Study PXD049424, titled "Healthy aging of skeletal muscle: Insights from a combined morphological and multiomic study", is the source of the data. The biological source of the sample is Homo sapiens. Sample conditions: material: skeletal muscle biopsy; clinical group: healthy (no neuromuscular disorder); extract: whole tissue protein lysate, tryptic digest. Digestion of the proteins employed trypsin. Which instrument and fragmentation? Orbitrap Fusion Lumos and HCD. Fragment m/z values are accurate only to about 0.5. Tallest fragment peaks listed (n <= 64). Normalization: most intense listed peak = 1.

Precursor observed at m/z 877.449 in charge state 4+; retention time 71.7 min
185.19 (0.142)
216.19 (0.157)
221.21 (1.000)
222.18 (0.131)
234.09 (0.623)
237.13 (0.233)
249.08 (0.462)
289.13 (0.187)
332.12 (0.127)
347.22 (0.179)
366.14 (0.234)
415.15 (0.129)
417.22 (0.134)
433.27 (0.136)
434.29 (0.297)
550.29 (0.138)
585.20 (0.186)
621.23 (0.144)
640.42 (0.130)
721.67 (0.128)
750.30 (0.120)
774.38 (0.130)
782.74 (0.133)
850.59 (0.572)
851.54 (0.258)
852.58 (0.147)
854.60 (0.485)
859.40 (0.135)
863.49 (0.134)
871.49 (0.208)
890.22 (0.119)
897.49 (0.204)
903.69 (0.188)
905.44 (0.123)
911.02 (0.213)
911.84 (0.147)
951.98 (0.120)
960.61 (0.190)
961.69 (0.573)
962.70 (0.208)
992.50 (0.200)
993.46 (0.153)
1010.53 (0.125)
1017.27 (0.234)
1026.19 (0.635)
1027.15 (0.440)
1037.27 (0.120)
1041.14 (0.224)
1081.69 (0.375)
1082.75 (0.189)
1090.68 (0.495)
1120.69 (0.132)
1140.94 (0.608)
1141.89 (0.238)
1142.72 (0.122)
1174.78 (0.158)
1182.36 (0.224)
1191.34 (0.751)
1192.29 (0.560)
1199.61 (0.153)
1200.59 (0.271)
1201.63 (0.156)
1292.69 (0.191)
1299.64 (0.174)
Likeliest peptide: VHELAAEFISKPQNLEILEGEKAEFVC(+47.98)SISK [85%]
Molecular formula: C155H248N38O52S
Explained intensity: 29%
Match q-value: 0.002
From protein: Titin (TTN, Q8WZ42)
Residues: 13474-13504
Taxon: Homo sapiens
Measured neutral mass: 3505.767 Da
Fragment matches:
mz,ion
216.19,y2-H2O
234.09,y2
237.13,b2
347.22,y3
366.14,b3
417.22,y4-NH3
434.29,y4
550.29,b5
585.20,y5
621.23,b6
721.67,b19+++
750.30,b7
850.59,y15++
897.49,b8
960.61,b17++ or y8
992.50,b9-H2O
993.46,b9-H2O M+1
1010.53,b9
1017.27,b18++
1081.69,b19++
1174.78,b21++